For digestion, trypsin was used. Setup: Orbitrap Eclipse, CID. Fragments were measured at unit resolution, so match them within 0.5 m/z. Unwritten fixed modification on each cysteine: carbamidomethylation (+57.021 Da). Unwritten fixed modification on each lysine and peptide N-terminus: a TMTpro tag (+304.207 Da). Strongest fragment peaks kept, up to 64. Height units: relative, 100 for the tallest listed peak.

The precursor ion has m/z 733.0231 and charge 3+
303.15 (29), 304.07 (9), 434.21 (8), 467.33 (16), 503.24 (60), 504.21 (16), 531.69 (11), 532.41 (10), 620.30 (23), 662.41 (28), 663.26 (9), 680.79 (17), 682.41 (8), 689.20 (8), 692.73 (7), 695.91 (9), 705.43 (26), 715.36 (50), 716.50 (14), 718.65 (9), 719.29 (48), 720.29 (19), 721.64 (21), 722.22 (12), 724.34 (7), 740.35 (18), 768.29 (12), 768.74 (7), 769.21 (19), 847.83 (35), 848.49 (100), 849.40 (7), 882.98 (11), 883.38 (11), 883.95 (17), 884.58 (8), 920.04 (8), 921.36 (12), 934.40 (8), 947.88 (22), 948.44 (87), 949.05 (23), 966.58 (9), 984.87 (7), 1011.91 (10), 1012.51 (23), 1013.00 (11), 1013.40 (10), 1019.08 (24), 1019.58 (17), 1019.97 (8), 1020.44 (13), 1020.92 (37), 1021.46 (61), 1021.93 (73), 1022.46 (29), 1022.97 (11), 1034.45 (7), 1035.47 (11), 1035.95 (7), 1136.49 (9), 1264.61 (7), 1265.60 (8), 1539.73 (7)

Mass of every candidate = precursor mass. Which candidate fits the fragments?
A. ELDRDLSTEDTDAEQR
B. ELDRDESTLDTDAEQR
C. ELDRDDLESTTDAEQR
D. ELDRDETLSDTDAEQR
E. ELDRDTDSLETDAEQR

ELDRDETLSDTDAEQR, option D.

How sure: 0.99
Annotated peaks: 303.15 = y_2 | 434.21 = b_1 | 467.33 = b_5++ | 503.24 = y_4 | 504.21 = y_4 13C | 531.69 = b_6++ | 662.41 = b_3 | 663.26 = b_3 13C | 682.41 = b_9++ | 719.29 = y_6 | 720.29 = y_6 13C | 740.35 = b_10++ | 768.29 = y_13++ | 847.83 = b_12++ | 883.38 = b_13++ | 921.36 = y_8 | 948.44 = b_14++ | 1011.91 = b_15++ | 1034.45 = y_9 | 1264.61 = y_11